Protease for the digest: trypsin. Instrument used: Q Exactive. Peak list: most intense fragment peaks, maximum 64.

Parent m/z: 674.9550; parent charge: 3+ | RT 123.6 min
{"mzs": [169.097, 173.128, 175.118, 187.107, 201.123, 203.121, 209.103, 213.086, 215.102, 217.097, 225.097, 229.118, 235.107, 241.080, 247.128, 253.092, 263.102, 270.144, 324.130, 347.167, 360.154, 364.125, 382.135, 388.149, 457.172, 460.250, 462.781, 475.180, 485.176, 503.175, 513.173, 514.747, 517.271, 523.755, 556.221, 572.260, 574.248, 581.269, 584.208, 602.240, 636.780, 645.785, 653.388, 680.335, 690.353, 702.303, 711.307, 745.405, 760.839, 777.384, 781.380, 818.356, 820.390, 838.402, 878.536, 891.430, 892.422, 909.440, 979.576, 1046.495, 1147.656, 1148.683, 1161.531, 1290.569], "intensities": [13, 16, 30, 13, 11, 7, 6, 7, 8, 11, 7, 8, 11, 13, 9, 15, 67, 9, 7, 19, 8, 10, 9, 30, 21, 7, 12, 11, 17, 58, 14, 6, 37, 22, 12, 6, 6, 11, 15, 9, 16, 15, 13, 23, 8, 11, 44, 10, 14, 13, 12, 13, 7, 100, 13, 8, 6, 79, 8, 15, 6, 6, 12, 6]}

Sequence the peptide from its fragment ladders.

For the precursor at m/z 674.9550 in charge state 3+, the neutral mass is 2021.843 Da.

y series, C-terminal residue first, counted from water plus a proton (19.018):
y1 175.118: +156.100 = R
y3 347.167: +172.049 = perhaps D + G (order unknown)
y4 460.250: +113.083 = L/I
y5 517.271: +57.021 = G
y6 680.335: +163.064 = Y
y7 781.380: +101.045 = T
y8 838.402: +57.022 = G
y9 909.440: +71.038 = A
y10 1046.495: +137.055 = H
y11 1161.531: +115.036 = D
y12 1290.569: +129.038 = E
Difference between MH+ and the last y ion: 732.28 = a gap that this step does not resolve

b ions, from the N-terminus, starting at a proton (1.007):
b? 241.080: +240.073 = a gap that this step does not resolve
b? 388.149: +147.069 = F
b? 503.175: +115.026 = D
b? 602.240: +99.065 = V

Between the cleavages of b 602.240 and y 1290.569, by the precursor mass: 131.05 = M

The steps fix [240.073 Da]FDVMEDHAGTYGL[172.049 Da]R, where a mass stands for residues that they leave open. Read L as L or I.

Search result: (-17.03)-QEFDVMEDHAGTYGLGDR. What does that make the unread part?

Gap 240.073 -> (-17.03)-QE (240.075)
Gap 172.049 -> GD (172.048)
The peptide's calculated mass is 2021.843 Da.

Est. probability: 0.99
Peaks accounted for: 175.118 [y1]; 187.107 [internal DV-CO]; 209.103 [internal HA]; 213.086 [a2]; 215.102 [internal DV]; 225.097 [internal DH-CO]; 235.107 [internal FD-CO]; 241.080 [b2]; 253.092 [internal DH]; 263.102 [internal FD]; 324.130 [internal DHA]; 347.167 [y3]; 360.154 [a3]; 364.125 [internal EDH-H2O]; 382.135 [internal EDH]; 388.149 [b3]; 460.250 [y4]; 475.180 [a4]; 503.175 [b4]; 513.173 [internal MEDH]; 514.747 [y10-H2O 2+]; 517.271 [y5]; 523.755 [y10 2+]; 572.260 [y11-H2O 2+]; 574.248 [a5]; 581.269 [y11 2+]; 602.240 [b5]; 636.780 [y12-H2O 2+]; 645.785 [y12 2+]; 680.335 [y6]; 702.303 [y13-H2O 2+]; 711.307 [y13 2+]; 760.839 [y14 2+]; 781.380 [y7]; 818.356 [y15 2+]; 820.390 [y8-H2O]; 838.402 [y8]; 891.430 [y9-H2O]; 892.422 [y9-NH3]; 909.440 [y9]; 1046.495 [y10]; 1161.531 [y11]; 1290.569 [y12]